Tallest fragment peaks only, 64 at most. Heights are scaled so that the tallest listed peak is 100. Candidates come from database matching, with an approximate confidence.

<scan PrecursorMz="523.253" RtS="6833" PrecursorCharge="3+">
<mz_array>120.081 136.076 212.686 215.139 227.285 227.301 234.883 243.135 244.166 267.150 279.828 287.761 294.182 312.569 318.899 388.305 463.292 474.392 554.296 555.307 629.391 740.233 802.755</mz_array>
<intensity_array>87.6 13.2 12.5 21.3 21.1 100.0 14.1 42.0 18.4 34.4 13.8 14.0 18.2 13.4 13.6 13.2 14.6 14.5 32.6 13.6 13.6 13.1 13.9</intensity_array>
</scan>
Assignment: LEFFFDTNPYFK
ID confidence: highly likely
Calculated mass: 1566.7395 Da | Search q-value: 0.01 | Order taken from the database: L1-E2, F3-N8, P9-Y10, F11-K12
Labelled peaks: 120.081 [imm F] | 243.135 [b2] | 554.296 [y4] | 215.139 [a2] | 294.182 [y2] | 136.076 [imm Y]

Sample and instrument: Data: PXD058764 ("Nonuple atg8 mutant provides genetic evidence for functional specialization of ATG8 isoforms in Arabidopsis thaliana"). Sample source (organism): Arabidopsis thaliana. Sample details: strain: Col-0; material: seedlings, 7-day-old; extract: streptavidin pull-down of biotinylated proteins, on-bead trypsin digest. Cleaved with trypsin. The instrument was Orbitrap Exploris 480, and the fragmentation method was HCD.